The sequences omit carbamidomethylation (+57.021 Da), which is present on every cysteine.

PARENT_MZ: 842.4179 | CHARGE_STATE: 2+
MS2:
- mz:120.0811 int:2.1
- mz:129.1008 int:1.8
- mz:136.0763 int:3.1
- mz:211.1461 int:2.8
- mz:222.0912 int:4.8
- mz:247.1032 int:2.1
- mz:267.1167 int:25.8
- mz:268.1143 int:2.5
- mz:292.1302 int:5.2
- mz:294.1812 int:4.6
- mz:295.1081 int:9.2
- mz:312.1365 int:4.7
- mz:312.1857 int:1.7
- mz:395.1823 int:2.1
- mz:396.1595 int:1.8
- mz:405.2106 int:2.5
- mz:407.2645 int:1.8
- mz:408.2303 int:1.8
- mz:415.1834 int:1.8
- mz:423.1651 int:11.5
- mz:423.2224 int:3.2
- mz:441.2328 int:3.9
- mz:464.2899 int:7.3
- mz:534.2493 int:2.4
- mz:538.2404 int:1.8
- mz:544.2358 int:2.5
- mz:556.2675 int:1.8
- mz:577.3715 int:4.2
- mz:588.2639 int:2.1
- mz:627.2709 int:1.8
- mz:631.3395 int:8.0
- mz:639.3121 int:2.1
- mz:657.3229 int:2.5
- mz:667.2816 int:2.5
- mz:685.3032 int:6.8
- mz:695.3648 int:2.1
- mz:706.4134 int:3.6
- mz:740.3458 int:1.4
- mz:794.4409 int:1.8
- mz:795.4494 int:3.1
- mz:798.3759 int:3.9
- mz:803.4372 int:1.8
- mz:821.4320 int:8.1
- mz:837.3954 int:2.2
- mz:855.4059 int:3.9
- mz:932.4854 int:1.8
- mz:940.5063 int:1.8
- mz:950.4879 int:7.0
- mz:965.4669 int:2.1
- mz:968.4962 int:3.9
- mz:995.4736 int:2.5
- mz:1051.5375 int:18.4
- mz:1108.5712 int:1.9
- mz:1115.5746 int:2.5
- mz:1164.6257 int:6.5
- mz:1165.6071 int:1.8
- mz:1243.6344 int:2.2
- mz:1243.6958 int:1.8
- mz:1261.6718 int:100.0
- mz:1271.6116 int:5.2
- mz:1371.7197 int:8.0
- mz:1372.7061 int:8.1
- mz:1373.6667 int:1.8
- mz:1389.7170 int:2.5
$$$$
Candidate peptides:
1) MYQPLTEDEIGLFK | near certain
Modifications: none | Formula: C77H118N16O24S | Calculated mass: 1682.8226 Da | Intensity explained: 76% | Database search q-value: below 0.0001 | Neutral mass: 1682.821 Da | Residues the ladder does not order: M1-Y2, F13-K14
Explained peaks: 294.1812 y2 | 407.2645 y3 | 464.2899 y4 | 577.3715 y5 | 706.4134 y6 | 821.4320 y7 | 950.4879 y8 | 1051.5375 y9 | 1164.6257 y10 | 1261.6718 y11 | 631.3395 y11^2 | 1389.7170 y12 | 695.3648 y12^2 | 295.1081 b2 | 423.1651 b3 | 129.1008 y1-18 | 803.4372 y7-18 | 932.4854 y8-18 | 1243.6344 y11-18 | 1371.7197 y12-18 | 1372.7061 y12-17 | 267.1167 a2 | 395.1823 a3 | 211.1461 internal-PL | 292.1302 internal-YQ | 415.1834 internal-DEIG | 441.2328 internal-PLTE | 685.3032 internal-PLTEDE | 120.0811 F immonium | 136.0763 Y immonium

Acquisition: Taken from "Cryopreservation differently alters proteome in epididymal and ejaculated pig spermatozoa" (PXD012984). Species sampled: Sus scrofa domesticus. The study compares the proteome of fresh and frozen-thawed boar spermatozoa taken from the cauda epididymis and from the ejaculate of the same boars, which differ in how well they survive freezing. Four sperm sources (fresh and frozen-thawed, epididymal and ejaculated) were quantified by SWATH with three technical replicates each. Recorded for this sample: material: spermatozoa. Enzyme used for proteolysis: trypsin. Instrument for these spectra: TripleTOF 5600.